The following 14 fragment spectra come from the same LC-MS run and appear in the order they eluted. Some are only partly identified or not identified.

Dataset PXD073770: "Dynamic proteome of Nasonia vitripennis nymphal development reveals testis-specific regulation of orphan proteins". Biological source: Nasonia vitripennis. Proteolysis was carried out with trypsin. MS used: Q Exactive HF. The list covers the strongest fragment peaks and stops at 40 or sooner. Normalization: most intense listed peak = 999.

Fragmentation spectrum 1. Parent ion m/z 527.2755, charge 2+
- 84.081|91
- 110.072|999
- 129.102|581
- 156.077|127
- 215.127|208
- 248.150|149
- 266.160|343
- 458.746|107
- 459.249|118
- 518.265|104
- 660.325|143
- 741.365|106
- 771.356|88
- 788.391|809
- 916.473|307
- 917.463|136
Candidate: HKQEEVQR
Match probability: 90%
PTMs: none
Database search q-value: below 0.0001
Order taken from the database: E4-R8
Matched peaks: y5 (660.325) | y6 (788.391) | y7 (916.473) | y7²⁺ (458.746) | b2 (266.160) | y6-NH3 (771.356) | b2-H2O (248.150) | prec-H2O²⁺ (518.265) | K-NH3 immonium (84.081) | H immonium (110.072) | y7²⁺+i (459.249)

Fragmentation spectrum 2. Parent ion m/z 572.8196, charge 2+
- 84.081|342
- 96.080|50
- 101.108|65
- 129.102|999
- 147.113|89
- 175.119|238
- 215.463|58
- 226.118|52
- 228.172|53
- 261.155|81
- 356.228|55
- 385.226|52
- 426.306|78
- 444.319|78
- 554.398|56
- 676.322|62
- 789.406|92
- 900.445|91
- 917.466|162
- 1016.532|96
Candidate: KVQLANETNK
Match probability: 99%
PTMs: none
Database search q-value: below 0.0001
Order taken from the database: A5-T8
Matched peaks: y1 (147.113) | y2 (261.155) | y6 (676.322) | y7 (789.406) | y8 (917.466) | y9 (1016.532) | b2 (228.172) | b3 (356.228) | y1-H2O (129.102) | y8-NH3 (900.445) | a1 (101.108) | K-NH3 immonium (84.081)

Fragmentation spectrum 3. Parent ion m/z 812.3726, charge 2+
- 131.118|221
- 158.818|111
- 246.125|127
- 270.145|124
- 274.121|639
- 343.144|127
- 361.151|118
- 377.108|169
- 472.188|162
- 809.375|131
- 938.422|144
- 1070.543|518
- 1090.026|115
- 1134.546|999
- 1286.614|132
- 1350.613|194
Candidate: IC(cam)SEPVEGDTNM(ox)KK
Match probability: 90%
PTMs: carbamidomethylation on C2 and oxidation on M12
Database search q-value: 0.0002
Order taken from the database: I1-C2, P5-V6, G8-K14
Matched peaks: y7 (809.375) | y8 (938.422) | y10 (1134.546) | y12 (1350.613) | b2 (274.121) | b3 (361.151) | y10-CH4SO (1070.543) | y12-CH4SO (1286.614) | b3-H2O (343.144) | b4-H2O (472.188) | a2 (246.125) | int(C(cam)SE) (377.108)

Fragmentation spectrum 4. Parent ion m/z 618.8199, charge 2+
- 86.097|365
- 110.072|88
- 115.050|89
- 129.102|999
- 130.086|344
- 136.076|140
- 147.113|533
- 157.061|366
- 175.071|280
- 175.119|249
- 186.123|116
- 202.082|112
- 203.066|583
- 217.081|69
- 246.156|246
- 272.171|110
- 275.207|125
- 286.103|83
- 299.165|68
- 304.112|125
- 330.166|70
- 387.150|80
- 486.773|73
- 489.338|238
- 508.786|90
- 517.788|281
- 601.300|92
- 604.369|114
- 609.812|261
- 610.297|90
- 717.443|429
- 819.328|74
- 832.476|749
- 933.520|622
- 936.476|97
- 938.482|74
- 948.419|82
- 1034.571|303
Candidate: SDTTDLDTLKK
Match probability: 99%
PTMs: none
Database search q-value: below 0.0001
Order taken from the database: S1-D2, T8-L9
Matched peaks: y1 (147.113) | y2 (275.207) | y4 (489.338) | y5 (604.369) | y6 (717.443) | y7 (832.476) | y8 (933.520) | y9 (1034.571) | y9²⁺ (517.788) | b2 (203.066) | b3 (304.112) | y1-H2O (129.102) | y1-NH3 (130.086) | y9-H2O²⁺ (508.786) | b3-H2O (286.103) | b4-H2O (387.150) | a2 (175.071) | prec-H2O²⁺ (609.812) | int(DT) (217.081) | int(TDL) (330.166) | L/I immonium (86.097)

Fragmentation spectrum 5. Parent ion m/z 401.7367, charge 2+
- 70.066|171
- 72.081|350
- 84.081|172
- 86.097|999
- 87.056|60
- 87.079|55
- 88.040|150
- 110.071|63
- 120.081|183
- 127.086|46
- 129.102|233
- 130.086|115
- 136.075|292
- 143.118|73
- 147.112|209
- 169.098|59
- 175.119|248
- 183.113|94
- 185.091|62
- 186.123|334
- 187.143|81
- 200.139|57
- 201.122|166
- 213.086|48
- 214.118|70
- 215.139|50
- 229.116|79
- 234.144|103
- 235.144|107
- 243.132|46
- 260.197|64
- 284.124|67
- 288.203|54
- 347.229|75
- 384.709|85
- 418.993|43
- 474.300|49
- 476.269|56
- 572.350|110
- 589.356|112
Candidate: NVLEISK
Match probability: 99%
PTMs: none
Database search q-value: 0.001
Order taken from the database: N1-V2
Matched peaks: y1 (147.112) | y2 (234.144) | y3 (347.229) | y4 (476.269) | y5 (589.356) | b2 (214.118) | y1-H2O (129.102) | y1-NH3 (130.086) | a1 (87.056) | a2 (186.123) | int(IS-H2O) (183.113) | int(IS) (201.122) | int(LE-CO) (215.139) | int(LE) (243.132) | V immonium (72.081) | K-NH3 immonium (84.081) | L/I immonium (86.097)

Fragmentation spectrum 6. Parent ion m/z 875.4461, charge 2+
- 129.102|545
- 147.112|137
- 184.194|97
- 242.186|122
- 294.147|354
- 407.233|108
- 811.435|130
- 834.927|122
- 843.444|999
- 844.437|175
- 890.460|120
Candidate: LKEM(ox)NEVQNQLLM(ox)K
Match probability: 90%
PTMs: oxidation on M4 and oxidation on M13
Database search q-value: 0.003
Order taken from the database: L1-K2, E3-L11
Matched peaks: y1 (147.112) | y2 (294.147) | y3 (407.233) | b2 (242.186) | y1-H2O (129.102) | prec-CH4SO²⁺ (843.444)

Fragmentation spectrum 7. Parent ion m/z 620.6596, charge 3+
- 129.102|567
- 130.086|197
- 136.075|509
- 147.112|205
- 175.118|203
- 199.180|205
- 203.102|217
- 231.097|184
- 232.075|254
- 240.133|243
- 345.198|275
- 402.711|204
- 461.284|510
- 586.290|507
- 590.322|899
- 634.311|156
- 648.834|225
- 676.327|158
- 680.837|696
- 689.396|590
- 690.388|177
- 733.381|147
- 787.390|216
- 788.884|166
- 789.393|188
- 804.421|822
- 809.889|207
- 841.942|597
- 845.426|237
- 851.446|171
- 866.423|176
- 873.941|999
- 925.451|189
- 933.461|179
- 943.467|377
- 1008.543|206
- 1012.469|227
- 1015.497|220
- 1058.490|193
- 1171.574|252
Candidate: no confident match

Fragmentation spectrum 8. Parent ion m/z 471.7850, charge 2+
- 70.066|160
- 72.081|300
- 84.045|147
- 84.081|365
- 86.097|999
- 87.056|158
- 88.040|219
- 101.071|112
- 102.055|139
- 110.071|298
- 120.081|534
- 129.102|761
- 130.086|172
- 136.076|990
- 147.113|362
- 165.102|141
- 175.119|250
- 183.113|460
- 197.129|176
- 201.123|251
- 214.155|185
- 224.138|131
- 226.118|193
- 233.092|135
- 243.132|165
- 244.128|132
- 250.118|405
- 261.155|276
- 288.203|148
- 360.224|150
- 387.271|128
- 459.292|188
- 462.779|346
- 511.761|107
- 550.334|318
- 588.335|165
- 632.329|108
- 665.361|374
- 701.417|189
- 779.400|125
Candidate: QLLEVVNK
Match probability: 99%
PTMs: none
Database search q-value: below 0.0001
Order taken from the database: Q1-L2
Matched peaks: y1 (147.113) | y2 (261.155) | y3 (360.224) | y4 (459.292) | y5 (588.335) | y6 (701.417) | y1-H2O (129.102) | y1-NH3 (130.086) | y2-NH3 (244.128) | b2-H2O (224.138) | a1 (101.071) | a2 (214.155) | prec-H2O²⁺ (462.779) | V immonium (72.081) | E-H2O immonium (84.045) | K-NH3 immonium (84.081) | L/I immonium (86.097) | N immonium (87.056) | E immonium (102.055)

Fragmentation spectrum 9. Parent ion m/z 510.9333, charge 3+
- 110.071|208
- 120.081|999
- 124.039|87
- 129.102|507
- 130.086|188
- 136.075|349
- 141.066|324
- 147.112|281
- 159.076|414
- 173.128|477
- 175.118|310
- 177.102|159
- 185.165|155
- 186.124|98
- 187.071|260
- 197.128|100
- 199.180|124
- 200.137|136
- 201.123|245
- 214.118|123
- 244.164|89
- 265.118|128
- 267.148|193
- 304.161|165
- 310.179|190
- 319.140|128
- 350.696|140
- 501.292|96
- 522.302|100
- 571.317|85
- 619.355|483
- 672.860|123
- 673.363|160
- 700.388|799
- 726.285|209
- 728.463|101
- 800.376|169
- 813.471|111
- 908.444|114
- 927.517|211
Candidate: GEGFNVNIPWNKR
Match probability: 90%
PTMs: none
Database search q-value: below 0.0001
Order taken from the database: G1-E2, G3-V6, P9-K12
Matched peaks: y1 (175.118) | y5 (700.388) | y5²⁺ (350.696) | y6 (813.471) | y7 (927.517) | y11²⁺ (672.860) | b2 (187.071) | a2 (159.076) | int(GFN) (319.140) | F immonium (120.081) | y11²⁺+i (673.363)

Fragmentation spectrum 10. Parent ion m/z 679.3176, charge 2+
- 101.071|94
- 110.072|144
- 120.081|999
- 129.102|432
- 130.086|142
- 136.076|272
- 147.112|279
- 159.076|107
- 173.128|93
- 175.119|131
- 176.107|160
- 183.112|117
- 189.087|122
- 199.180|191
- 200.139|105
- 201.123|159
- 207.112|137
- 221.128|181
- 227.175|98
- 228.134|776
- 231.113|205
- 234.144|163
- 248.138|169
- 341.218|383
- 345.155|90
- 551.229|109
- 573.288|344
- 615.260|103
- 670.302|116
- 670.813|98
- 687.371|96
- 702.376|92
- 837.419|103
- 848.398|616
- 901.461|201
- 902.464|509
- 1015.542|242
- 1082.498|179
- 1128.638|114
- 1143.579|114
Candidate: QFSFPSIDSDSK
Match probability: 90%
PTMs: none
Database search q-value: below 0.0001
Order taken from the database: Q1-F2, S3-F4, P5-I7, D8-D10
Matched peaks: y1 (147.112) | y2 (234.144) | y5 (551.229) | y8 (848.398) | y10 (1082.498) | y1-H2O (129.102) | y1-NH3 (130.086) | b3-H2O (345.155) | a1 (101.071) | a2 (248.138) | int(PSIDSD) (615.260) | F immonium (120.081)

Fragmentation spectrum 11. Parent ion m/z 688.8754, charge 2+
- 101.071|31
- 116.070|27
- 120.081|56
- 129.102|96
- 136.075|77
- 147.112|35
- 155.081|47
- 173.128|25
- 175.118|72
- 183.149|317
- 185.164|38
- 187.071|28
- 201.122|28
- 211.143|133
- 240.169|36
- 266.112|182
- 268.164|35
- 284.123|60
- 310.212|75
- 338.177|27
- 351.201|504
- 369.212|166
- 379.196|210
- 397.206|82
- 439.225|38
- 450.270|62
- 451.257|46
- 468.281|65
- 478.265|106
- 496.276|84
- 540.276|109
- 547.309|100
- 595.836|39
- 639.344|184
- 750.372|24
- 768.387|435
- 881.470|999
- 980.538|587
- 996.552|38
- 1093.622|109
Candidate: EGPIVIEVTTYR
Match probability: 99%
PTMs: none
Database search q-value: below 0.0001
Order taken from the database: E1-G2, T10-Y11
Matched peaks: y1 (175.118) | y3 (439.225) | y4 (540.276) | y5 (639.344) | y6 (768.387) | y7 (881.470) | y8 (980.538) | y9 (1093.622) | y9²⁺ (547.309) | y10²⁺ (595.836) | b2 (187.071) | b3 (284.123) | b4 (397.206) | b5 (496.276) | y6-H2O (750.372) | b3-H2O (266.112) | b4-H2O (379.196) | b5-H2O (478.265) | a4 (369.212) | a5 (468.281) | int(GP) (155.081) | int(VT-CO) (173.128) | int(PI-CO) (183.149) | int(VT) (201.122) | int(PI) (211.143) | int(GPI) (268.164) | int(PIV) (310.212) | Y immonium (136.075)

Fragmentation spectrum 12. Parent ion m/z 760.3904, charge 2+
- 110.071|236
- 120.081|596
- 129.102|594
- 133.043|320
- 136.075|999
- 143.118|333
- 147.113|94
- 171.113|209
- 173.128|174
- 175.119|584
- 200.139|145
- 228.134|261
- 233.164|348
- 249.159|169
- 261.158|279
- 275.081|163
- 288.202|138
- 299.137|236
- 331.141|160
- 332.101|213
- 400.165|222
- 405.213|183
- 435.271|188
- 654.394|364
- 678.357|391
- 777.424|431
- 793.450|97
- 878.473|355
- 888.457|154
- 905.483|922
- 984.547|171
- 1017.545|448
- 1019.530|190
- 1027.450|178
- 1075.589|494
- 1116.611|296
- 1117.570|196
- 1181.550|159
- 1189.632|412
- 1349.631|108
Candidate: AVC(cam)NGIQVNEFLR
Match probability: 99%
PTMs: carbamidomethylation on C3
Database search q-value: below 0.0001
Order taken from the database: A1-V2, G5-I6, N9-E10
Matched peaks: y1 (175.119) | y2 (288.202) | y3 (435.271) | y5 (678.357) | y6 (777.424) | y7 (905.483) | y9 (1075.589) | y10 (1189.632) | b2 (171.113) | b3 (331.141) | y7-NH3 (888.457) | a2 (143.118) | int(QV-CO) (200.139) | int(QV) (228.134) | int(FL-CO) (233.164) | int(FL) (261.158) | int(C(cam)N) (275.081) | int(C(cam)NG) (332.101) | F immonium (120.081) | C(cam) immonium (133.043)

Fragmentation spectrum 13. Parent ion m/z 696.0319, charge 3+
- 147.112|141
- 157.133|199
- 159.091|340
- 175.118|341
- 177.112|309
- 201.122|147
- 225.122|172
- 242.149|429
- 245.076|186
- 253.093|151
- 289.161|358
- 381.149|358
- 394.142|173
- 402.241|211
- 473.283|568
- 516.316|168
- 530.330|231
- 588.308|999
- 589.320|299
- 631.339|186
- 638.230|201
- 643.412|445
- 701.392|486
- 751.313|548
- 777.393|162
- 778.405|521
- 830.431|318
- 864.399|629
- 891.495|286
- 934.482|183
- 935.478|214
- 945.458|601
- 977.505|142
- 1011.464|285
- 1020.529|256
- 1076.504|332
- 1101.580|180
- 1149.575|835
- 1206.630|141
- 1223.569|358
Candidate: SKPTGGGLWTDDDILELIR
Match probability: 60%
Alternatives: none of these - 40%
Matched peaks: y1 (175.118) | y4 (530.330) | y5 (643.412) | y9 (1101.580) | W immonium (159.091)
Apparently also in the isolation window: DHQPC(cam)IIFMDEIDAIGGR, 3+, precursor 696.33. Ions: b2 (253.093) | y3 (289.161) | b3 (381.149) | y5 (473.283) | y6 (588.308) | y7 (701.392) | y8 (830.431) | b7 (864.399) | y9 (945.458) | y10 (1076.504) | y11 (1223.569)

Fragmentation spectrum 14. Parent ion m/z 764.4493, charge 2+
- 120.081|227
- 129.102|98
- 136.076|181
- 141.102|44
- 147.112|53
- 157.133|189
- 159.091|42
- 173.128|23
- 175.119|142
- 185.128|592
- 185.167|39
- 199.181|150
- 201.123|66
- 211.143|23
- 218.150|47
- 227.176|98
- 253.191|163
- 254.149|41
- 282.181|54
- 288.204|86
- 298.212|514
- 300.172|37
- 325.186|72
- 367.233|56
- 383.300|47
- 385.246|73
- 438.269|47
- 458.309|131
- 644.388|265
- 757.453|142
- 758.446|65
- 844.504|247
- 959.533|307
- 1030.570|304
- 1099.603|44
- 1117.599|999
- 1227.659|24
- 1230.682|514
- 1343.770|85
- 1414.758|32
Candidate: IAILSADSIWGILR
Match probability: 99%
PTMs: none
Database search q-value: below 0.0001
Order taken from the database: I1-A2, S8-I9, G11-I12
Matched peaks: y1 (175.119) | y2 (288.204) | y4 (458.309) | y5 (644.388) | y7 (844.504) | y8 (959.533) | y9 (1030.570) | y10 (1117.599) | y11 (1230.682) | y12 (1343.770) | b2 (185.128) | b3 (298.212) | a2 (157.133) | int(LS-CO) (173.128) | int(IL-CO) (199.181) | int(LS) (201.123) | int(IL) (227.176) | int(IW) (300.172) | int(AILS) (385.246) | W immonium (159.091)